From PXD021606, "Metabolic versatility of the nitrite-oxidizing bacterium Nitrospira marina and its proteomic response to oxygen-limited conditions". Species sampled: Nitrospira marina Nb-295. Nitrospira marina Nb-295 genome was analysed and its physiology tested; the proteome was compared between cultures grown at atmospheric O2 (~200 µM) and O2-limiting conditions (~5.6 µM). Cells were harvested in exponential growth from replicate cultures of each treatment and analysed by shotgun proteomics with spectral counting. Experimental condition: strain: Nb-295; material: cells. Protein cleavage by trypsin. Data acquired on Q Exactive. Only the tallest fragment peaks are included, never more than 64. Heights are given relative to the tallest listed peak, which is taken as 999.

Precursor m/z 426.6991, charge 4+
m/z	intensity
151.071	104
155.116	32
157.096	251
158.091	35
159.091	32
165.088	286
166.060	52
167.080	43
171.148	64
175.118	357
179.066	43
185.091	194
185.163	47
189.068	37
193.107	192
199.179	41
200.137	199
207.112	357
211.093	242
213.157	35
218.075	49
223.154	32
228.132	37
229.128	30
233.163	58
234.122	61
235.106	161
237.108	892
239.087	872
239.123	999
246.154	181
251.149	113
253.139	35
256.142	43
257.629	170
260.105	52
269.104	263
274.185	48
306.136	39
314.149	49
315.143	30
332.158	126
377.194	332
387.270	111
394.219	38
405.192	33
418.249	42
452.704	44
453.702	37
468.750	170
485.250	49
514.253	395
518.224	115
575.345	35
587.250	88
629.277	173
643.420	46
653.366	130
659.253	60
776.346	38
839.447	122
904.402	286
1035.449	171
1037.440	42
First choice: AP[Oxidation]SFIHMGAFDHMAR (0.75); or APSFIHM[Oxidation]GAFDHMAR (0.15); or APSFIH[Oxidation]MGAFDHMAR (0.10)
The doubt is over which residue is modified.
Neutral mass: 1702.767 Da
Interpreted peaks (top candidate): a2 (157.096); y1-NH3 (158.091); b2-H2O (167.080); y1 (175.118); b2 (185.091); y2-NH3 (229.128); y2 (246.154); y4²⁺ (257.629); internal MGA (260.105); y5-H2O²⁺ (306.136); y5²⁺ (315.143); y3 (377.194); y8²⁺ (452.704); internal SFIH (485.250); y4 (514.253); y9²⁺ (518.224); y5 (629.277); y6 (776.346); y8 (904.402); y9 (1035.449)